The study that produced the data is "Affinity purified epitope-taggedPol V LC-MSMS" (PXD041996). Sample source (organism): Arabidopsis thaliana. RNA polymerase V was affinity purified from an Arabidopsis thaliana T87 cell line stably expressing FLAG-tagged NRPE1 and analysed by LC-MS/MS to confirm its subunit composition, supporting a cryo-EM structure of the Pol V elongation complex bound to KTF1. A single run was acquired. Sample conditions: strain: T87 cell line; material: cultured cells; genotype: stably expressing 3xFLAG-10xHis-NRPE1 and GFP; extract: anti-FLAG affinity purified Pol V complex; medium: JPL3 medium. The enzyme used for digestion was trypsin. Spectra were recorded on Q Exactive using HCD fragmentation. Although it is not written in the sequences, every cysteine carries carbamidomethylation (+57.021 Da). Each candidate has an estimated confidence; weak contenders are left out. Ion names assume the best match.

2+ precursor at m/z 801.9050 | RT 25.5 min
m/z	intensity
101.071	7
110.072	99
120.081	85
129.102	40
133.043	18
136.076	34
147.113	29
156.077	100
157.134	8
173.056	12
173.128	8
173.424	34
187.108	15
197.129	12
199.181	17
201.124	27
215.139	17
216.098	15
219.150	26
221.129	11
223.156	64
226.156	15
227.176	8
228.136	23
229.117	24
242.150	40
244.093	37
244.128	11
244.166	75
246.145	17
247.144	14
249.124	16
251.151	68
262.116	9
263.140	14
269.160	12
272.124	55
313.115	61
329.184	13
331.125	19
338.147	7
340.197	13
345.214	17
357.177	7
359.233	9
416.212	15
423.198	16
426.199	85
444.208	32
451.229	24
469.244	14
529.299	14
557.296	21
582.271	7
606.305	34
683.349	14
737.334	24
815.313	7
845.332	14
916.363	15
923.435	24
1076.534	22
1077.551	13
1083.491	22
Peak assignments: y(1) +K at 147.11, y(2) +P at 244.17, y(3) +T at 345.21, b(2) +HL at 251.15, b(4) +GD at 423.20, b(6) +FL at 683.35, y(1)-H2O at 129.10, y(2)-H2O at 226.16, a(2) at 223.16, int LSTN at 416.21, imm H at 110.07, imm F at 120.08, imm C(cam) at 133.04
Suggested sequence: HLGDFLSTNCITPK, probability 90%
Modifications: only the fixed ones
Intensity explained: 33%
Bonds covered: 6 of 13
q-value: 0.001
Residues the ladder does not order: H1-L2, G3-D4, F5-L6, S7-I11